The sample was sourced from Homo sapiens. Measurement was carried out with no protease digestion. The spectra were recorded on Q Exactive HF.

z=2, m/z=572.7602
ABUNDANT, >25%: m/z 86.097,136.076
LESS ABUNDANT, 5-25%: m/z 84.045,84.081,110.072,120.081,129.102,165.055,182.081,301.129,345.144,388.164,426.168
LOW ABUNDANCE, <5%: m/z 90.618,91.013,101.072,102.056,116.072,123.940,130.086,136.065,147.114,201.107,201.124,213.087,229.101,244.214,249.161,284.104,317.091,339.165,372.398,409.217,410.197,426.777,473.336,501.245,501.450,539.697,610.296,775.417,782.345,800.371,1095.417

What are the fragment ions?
[(86.097, "imm L/I"), (110.072, "imm H"), (136.076, "imm Y"), (182.081, "y(1)"), (201.107, "internal-PM-28"), (201.124, "internal-SL"), (229.101, "internal-PM"), (301.129, "b(2)"), (345.144, "y(2)"), (388.164, "b(3)"), (409.217, "internal-HSLA"), (501.245, "b(4)"), (800.371, "b(7)")]

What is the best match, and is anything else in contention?
YHSLAPMYY
Estimated confidence: 99%
Competing matches: none

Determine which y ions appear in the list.
y1 and y2.

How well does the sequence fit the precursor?
Taking 572.7602 as the calculated m/z, the error equals -0.1 ppm.

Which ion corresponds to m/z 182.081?
Ion y(1) is the peak at m/z 182.081: the last residue (Y), charge 1+.

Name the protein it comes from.
Ras-related protein Rab-5A (RAB5A, P20339), residues 82 to 90 (not unique: other genes encoding it, 2).